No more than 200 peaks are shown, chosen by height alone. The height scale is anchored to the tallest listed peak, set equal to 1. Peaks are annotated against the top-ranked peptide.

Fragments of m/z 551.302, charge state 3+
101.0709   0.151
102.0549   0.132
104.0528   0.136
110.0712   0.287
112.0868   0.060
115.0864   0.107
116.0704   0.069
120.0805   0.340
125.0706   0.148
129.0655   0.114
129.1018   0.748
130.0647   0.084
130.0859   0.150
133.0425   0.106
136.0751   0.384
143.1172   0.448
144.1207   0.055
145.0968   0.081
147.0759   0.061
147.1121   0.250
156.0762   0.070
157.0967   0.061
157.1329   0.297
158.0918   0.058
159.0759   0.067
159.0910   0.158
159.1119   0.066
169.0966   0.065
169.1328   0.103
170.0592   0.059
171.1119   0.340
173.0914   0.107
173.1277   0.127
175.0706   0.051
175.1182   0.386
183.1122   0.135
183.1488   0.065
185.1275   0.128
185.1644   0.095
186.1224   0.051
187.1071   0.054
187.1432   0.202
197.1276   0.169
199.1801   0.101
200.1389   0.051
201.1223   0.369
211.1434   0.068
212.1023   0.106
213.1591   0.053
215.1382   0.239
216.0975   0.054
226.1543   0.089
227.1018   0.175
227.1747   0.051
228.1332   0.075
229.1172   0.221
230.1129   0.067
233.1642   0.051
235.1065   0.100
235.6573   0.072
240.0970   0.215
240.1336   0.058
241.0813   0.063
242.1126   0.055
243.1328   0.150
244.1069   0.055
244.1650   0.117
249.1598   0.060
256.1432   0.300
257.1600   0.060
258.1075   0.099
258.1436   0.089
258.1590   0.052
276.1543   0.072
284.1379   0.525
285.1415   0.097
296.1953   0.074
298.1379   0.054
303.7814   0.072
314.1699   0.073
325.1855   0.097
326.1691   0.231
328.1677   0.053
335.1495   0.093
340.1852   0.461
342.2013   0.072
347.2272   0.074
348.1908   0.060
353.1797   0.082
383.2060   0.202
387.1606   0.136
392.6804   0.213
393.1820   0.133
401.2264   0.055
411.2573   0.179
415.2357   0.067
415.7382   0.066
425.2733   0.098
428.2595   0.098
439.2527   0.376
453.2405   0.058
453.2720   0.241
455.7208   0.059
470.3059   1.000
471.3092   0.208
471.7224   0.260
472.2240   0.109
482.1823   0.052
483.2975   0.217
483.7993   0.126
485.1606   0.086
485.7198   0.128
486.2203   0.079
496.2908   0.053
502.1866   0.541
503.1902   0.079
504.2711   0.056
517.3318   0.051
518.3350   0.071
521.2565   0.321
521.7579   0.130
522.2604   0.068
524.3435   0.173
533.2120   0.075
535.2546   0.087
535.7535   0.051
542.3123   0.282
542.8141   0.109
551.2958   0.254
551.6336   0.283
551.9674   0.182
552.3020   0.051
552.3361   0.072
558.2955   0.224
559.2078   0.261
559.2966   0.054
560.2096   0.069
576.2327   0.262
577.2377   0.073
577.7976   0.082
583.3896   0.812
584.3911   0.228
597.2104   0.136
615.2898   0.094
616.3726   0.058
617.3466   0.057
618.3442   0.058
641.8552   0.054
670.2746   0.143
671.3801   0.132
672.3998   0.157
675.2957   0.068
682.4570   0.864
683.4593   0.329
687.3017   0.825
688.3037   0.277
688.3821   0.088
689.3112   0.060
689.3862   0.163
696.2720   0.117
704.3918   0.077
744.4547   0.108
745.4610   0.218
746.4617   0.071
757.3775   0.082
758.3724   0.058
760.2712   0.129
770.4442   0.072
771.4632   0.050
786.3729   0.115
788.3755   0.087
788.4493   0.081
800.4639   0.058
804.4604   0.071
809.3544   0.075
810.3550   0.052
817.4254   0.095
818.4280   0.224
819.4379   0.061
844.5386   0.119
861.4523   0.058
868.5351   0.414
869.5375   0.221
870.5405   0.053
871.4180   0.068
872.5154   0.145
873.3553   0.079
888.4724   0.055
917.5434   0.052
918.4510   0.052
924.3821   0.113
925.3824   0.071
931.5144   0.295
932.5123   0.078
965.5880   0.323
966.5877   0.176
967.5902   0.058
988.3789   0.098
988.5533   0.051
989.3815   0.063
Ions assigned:
y_1 +R: 175.12
y_4 +PVV: 470.31
y_4++: 235.66
y_5 +L: 583.39
y_6 +V: 682.46
y_7 +W: 868.54
y_8 +P: 965.59
y_8++: 483.30
b_3 +RDD: 387.16
b_4 +D: 502.19
b_5 +G: 559.21
b_6 +K: 687.30
b_7++ +P: 392.68
b_8++ +W: 485.72
b_9++ +V: 535.25
y_1-NH3: 158.09
y_2-NH3: 257.16
b_4-NH3: 485.16
b_6-NH3: 670.27
b_6-H2O++: 335.15
precursor+++: 551.30
internal-PVV: 296.20
internal-PWV: 383.21
internal-PWVL: 496.29
imm(R-NH3): 112.09
imm(W): 159.09
b_7++ isotope: 393.18
y_4 isotope: 471.31
y_8++ isotope: 483.80
b_8++ isotope: 486.22
b_4 isotope: 503.19
b_9++ isotope: 535.75
precursor+++ isotope: 551.63
precursor+++ 2nd isotope: 551.97
precursor+++ 3rd isotope: 552.30
b_5 isotope: 560.21
y_5 isotope: 584.39
y_6 isotope: 683.46
b_6 isotope: 688.30
b_6 2nd isotope: 689.31
y_7 isotope: 869.54
y_7 2nd isotope: 870.54
y_8 isotope: 966.59
y_8 2nd isotope: 967.59
ID: RDDDGKPWVLPVVR - 99%
Formula: C74H118N22O21 | Matched intensity: 34% | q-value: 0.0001 | From protein: Aspartate aminotransferase (LOC116291719, A0A6P8HQA5) | Protein positions: 43-56 | Neutral mass: 1650.884 Da | Termini: one end was not made by the enzyme | Order not shown by the fragments: R1-D3, P11-V13

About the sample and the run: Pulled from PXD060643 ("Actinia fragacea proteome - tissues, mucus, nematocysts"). Taxonomy: Actinia fragacea. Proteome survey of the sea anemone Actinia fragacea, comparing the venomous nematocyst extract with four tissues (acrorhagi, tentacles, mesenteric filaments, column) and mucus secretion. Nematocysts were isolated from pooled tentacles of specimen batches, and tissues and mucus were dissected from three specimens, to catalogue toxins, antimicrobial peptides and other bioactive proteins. The enzyme used for digestion was trypsin. MS/MS on Q Exactive HF, fragmentation by HCD.